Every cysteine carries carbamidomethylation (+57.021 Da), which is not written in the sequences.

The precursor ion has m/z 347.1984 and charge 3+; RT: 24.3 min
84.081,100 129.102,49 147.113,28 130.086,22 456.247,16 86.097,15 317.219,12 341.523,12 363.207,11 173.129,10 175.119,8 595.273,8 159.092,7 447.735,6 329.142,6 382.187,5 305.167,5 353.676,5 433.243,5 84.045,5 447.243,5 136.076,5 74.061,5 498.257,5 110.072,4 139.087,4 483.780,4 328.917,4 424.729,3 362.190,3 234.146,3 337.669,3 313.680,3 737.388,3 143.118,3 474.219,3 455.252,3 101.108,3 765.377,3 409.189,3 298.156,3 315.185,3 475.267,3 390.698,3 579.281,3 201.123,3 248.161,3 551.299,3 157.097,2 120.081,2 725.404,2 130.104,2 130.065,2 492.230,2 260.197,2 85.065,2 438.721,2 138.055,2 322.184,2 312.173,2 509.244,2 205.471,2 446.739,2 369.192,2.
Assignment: KWHRN[Deamidated]GIK [0.90]
PTMs: deamidation on N5 | Molecular formula: C47H74N16O11 | Calculated mass: 1038.5723 Da | Explained intensity: 72% | Organism: Homo sapiens | Precursor neutral mass: 1038.573 Da | Residues whose order the peaks leave open: H3-N5
Marked peaks: {"y(1)²⁺": 74.061, "immonium K-NH3": 84.081, "immonium L/I": 86.097, "a(1)": 101.108, "immonium H": 110.072, "y(1)-H2O": 129.102, "y(1)-NH3": 130.086, "y(1)-H2O M+1": 130.104, "y(1)": 147.113, "immonium W": 159.092, "y(2)": 260.197, "b(2)-NH3": 298.156, "b(2)": 315.185, "y(3)": 317.219, "prec-NH3³⁺": 341.523, "b(5)-NH3²⁺": 353.676, "b(5)²⁺": 362.190, "y(6)²⁺": 363.207, "b(6)-NH3²⁺": 382.187, "b(6)²⁺": 390.698, "b(7)-NH3²⁺": 438.721, "b(7)²⁺": 447.243, "y(7)-NH3²⁺": 447.735, "y(7)²⁺": 456.247, "internal WHRN[Deamidated]": 595.273, "y(6)": 725.404}

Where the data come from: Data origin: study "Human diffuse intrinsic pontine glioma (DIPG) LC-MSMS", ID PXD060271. Sample: Homo sapiens. Cleavage enzyme: trypsin. Instrument used: Q Exactive HF. Fragmentation used: HCD.